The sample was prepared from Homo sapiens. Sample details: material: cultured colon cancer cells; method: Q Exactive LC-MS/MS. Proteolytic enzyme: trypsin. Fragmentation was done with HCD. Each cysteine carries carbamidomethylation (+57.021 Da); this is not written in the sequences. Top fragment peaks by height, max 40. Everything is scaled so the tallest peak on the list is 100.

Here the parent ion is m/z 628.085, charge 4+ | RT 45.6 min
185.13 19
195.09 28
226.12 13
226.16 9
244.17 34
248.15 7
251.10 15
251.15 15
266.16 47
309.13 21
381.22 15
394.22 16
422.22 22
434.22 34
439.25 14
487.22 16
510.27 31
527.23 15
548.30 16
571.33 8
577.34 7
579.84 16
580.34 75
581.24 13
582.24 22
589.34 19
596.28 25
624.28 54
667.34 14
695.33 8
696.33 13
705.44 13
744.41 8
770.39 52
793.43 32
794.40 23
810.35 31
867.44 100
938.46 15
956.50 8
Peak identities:
244.17: y2
381.22: y3
510.27: y4
770.39: y6
867.44: y7
434.22: y7^2
195.09: b2
309.13: b3
422.22: b4
582.24: b5
695.33: b6
810.35: b7
938.46: b8
548.30: b14^3
226.16: y2-18
394.22: a4
667.34: a6
251.15: internal-LH
266.16: internal-HK
487.22: internal-PPYE
527.23: internal-PYEH
624.28: internal-PPYEH
Best match: HGNLCLDKINVLHKPPYEHPK
Confidence: 0.99
Close rivals: none in contention
Explained intensity: 65% | Bonds covered: 12 of 20 | Taxon: Homo sapiens | Stretches of unproven order: H1-G2, I9-K14, P16-Y17, P20-K21